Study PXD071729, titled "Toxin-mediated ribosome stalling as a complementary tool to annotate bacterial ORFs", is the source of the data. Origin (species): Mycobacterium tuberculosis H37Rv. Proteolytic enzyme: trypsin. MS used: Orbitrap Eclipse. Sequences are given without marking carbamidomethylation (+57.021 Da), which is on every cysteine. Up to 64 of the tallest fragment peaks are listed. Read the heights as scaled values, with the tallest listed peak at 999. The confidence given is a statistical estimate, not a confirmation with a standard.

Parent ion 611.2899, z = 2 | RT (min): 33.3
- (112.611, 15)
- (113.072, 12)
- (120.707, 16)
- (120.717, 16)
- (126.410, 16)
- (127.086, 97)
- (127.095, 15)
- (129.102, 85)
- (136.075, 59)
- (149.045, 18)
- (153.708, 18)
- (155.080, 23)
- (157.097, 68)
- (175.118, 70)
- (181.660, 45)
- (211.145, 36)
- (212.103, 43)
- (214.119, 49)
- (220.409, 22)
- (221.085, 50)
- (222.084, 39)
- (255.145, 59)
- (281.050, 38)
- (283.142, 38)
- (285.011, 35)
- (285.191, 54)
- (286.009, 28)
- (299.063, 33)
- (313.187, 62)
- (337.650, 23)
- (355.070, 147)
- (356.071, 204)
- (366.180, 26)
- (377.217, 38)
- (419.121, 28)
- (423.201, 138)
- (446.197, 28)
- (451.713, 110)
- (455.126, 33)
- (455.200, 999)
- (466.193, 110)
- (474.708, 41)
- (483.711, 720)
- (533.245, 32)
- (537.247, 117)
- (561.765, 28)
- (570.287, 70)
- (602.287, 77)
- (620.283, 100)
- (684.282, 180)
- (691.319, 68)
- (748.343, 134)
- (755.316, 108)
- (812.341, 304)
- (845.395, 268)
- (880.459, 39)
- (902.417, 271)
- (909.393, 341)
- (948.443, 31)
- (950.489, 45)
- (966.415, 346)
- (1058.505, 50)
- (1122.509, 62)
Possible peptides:
  VGVGPGAM(ox)CTTR (99%)
Modified residues: oxidation on M8 | Source protein: GMP reductase (guaB1, P9WKI3) | Organism: Mycobacterium tuberculosis | Precursor neutral mass: 1220.565 Da
Fragment annotation: 175.118: y1 | 377.217: y3 | 537.247: y4 | 684.282: y5 | 755.316: y6 | 812.341: y7 | 909.393: y8 | 455.200: y8²⁺ | 966.415: y9 | 483.711: y9²⁺ | 533.245: y10²⁺ | 1122.509: y11 | 157.097: b2 | 313.187: b4 | 620.283: y5-CH4SO | 691.319: y6-CH4SO | 748.343: y7-CH4SO | 845.395: y8-CH4SO | 423.201: y8-CH4SO²⁺ | 446.197: y8-H2O²⁺ | 902.417: y9-CH4SO | 451.713: y9-CH4SO²⁺ | 474.708: y9-H2O²⁺ | 1058.505: y11-CH4SO | 129.102: a2 | 285.191: a4 | 602.287: prec-H2O²⁺ | 127.086: internal-GP-CO | 155.080: internal-GP | 212.103: internal-GPG | 214.119: internal-GVG | 283.142: internal-GPGA